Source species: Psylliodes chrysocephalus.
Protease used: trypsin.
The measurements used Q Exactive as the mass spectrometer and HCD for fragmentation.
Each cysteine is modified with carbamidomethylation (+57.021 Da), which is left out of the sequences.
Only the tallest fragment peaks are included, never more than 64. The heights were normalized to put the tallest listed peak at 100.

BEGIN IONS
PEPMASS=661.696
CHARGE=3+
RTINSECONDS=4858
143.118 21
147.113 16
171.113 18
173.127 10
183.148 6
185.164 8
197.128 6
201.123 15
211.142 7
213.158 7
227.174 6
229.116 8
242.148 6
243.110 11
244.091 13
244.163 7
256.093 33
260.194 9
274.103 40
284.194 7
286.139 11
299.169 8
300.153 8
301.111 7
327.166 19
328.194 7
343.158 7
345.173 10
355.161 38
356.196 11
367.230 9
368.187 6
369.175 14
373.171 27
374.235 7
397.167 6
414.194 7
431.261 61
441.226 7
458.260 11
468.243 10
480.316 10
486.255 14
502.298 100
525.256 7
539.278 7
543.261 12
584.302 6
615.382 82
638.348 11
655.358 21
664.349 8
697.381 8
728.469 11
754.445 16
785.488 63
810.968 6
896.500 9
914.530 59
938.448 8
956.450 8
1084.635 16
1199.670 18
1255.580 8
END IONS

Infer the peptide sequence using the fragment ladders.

The precursor at m/z 661.696 with charge 3+ has a neutral mass of 1982.066 Da.

y ions, from the C-terminus, starting at water plus a proton (19.018):
y1 147.113: +128.095 = K
y2 260.194: +113.081 = L/I
y3 374.235: +114.041 = N
y4 431.261: +57.026 = G
y5 502.298: +71.037 = A
y6 615.382: +113.084 = L/I
y7 728.469: +113.087 = L/I
y8 785.488: +57.019 = G
y9 914.530: +129.042 = E
y11 1084.635: +170.105 = tentatively A + V, or G + L/I, order unknown
y12 1199.670: +115.035 = D
End of the y ladder to MH+: 783.40 = residues left unassigned

Take a proton (1.007) as the start and read the b series from the N-terminus:
b? 274.103: +273.096 = tentatively C(+57.02) + L/I, or S + W, order unknown
b? 373.171: +99.068 = V
b? 486.255: +113.084 = L/I

Between the cleavages of b 486.255 and y 1199.670, by the precursor mass: 298.16 = residues left unassigned

These singly charged ions give only part of the sequence: [273.096 Da]VL[298.16 Da]D[170.105 Da]EGLLAGNLK. Any L could be I.

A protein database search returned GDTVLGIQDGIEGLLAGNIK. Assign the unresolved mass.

- GDT: calculated 273.096, observed 273.096
- GIQ: calculated 298.164, observed 298.16
- GI: calculated 170.106, observed 170.105
Whole peptide: calculated 1982.068 Da, measured 1982.066.

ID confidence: firm
Ion assignments:
- 143.118: internal-LG-CO
- 147.113: y1+
- 171.113: internal-LG
- 173.127: internal-TV-CO
- 185.164: internal-VL-CO
- 201.123: internal-TV
- 213.158: internal-VL
- 227.174: internal-LL
- 242.148: internal-IQ
- 243.110: internal-AGN
- 244.091: internal-QD
- 256.093: b3-H2O+
- 260.194: y2+
- 274.103: b3+
- 284.194: internal-LGI
- 286.139: internal-DGI
- 299.169: internal-GIQ
- 300.153: internal-GIE
- 301.111: internal-QDG
- 355.161: b4-H2O+
- 373.171: b4+
- 374.235: y3+
- 431.261: y4+
- 458.260: a5+
- 468.243: b5-H2O+
- 486.255: b5+
- 502.298: y5+
- 615.382: y6+
- 638.348: b7-H2O+
- 655.358: y13-H2O++
- 728.469: y7+
- 785.488: y8+
- 914.530: y9+
- 1084.635: y11+
- 1199.670: y12+